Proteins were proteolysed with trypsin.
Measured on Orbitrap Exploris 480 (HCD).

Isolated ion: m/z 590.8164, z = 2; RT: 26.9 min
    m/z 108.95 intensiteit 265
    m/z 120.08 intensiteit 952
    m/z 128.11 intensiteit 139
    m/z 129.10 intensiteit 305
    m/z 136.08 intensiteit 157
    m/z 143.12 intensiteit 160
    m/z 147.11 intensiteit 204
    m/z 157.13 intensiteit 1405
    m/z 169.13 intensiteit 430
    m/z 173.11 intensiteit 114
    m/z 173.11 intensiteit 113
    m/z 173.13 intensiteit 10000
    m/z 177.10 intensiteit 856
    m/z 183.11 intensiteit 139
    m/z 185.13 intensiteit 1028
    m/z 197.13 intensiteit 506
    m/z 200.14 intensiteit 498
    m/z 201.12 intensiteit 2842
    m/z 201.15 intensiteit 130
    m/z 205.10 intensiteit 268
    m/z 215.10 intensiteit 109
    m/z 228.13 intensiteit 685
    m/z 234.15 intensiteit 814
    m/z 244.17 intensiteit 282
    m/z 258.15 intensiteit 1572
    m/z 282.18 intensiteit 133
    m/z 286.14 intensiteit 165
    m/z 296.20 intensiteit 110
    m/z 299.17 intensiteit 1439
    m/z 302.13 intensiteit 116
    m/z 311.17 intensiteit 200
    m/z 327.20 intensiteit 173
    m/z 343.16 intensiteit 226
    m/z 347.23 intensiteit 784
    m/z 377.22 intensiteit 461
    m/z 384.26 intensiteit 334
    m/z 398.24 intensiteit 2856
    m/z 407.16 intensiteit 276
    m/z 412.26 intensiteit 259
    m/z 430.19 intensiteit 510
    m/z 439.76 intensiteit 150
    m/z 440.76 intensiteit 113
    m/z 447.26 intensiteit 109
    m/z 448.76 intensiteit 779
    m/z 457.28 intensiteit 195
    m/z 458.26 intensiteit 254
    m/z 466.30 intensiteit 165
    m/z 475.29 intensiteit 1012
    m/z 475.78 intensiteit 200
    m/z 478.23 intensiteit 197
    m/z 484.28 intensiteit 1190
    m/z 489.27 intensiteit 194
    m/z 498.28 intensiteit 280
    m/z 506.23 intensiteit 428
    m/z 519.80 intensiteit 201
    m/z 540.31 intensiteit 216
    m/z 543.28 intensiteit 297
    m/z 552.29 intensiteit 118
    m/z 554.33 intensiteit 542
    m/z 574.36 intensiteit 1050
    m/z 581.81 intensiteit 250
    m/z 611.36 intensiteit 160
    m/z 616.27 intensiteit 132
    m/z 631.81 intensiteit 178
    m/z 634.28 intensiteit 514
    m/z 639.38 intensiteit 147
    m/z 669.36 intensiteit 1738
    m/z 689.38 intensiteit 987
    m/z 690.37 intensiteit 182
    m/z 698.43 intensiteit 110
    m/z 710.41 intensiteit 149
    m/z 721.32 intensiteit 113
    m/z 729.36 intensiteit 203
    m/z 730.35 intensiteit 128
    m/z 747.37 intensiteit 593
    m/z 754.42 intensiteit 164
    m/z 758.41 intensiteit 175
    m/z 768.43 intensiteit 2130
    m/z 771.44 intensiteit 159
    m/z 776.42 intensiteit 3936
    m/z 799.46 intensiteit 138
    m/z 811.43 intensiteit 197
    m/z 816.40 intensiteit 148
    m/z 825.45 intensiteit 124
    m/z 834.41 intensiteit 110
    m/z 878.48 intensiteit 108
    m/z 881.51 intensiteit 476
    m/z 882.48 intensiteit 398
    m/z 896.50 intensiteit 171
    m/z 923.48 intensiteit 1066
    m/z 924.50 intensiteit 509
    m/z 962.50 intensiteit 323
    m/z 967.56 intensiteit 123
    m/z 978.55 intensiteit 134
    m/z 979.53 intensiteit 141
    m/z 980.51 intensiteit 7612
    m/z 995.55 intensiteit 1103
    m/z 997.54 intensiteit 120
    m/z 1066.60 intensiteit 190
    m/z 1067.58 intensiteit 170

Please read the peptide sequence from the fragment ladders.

The uncharged mass of the precursor at m/z 590.8164 (2+) is 1179.618 Da.

y series, reading in from the C-terminus, initial value water plus a proton (19.018):
y1 147.11: +128.09 = K
y2 234.15: +87.04 = S
y3 347.23: +113.08 = L/I
y4 475.29: +128.06 = Q
y5 574.36: +99.07 = V
y6 689.38: +115.02 = D
y7 776.42: +87.04 = S
y8 923.48: +147.06 = F
y9 980.51: +57.03 = G
Going from the last y ion to the whole peptide (MH+): 200.12 = maybe L/I + S, or T + V; order not shown

b-ion series, N-terminus onward, starting at 1.007 (a proton):
b2 201.12: +200.11 = maybe L/I + S, or T + V; order not shown
b3 258.15: +57.03 = G
b(n) 834.41: +576.26 = an unresolved gap
What is left from the last b ion to MH+ less water: 328.20 = an unresolved gap

Reading, N- to C-terminus: {200.11}GFSDVQLSK (unresolved stretches are given as masses). L is written for L/I.

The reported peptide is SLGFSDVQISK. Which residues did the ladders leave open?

200.11 = SL (calculated 200.116)
Peptide mass: 1179.614 Da (calculated).

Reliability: 0.99
Peak labels: 147.11 y1; 234.15 y2; 347.23 y3; 475.29 y4; 574.36 y5; 689.38 y6; 776.42 y7; 923.48 y8; 980.51 y9; 201.12 b2; 258.15 b3; 834.41 b8; 129.10 y1-18; 457.28 y4-18; 458.26 y4-17; 758.41 y7-18; 962.50 y9-18; 183.11 b2-18; 816.40 b8-18; 173.13 a2; 581.81 parent-18^2; 177.10 internal-GF-28; 200.14 internal-VQ-28; 205.10 internal-GF; 215.10 internal-DV; 228.13 internal-VQ; 302.13 internal-SDV; 343.16 internal-DVQ; 407.16 internal-GFSD; 430.19 internal-SDVQ; 120.08 imm. F
Probably mixed in: ALNLVDGVPGPK (2+, m/z 590.34): 185.13 b2; 244.17 y2; 299.17 b3; 398.24 y4; 412.26 b4; 554.33 y6; 669.36 y7; 768.43 y8; 881.51 y9; 995.55 y10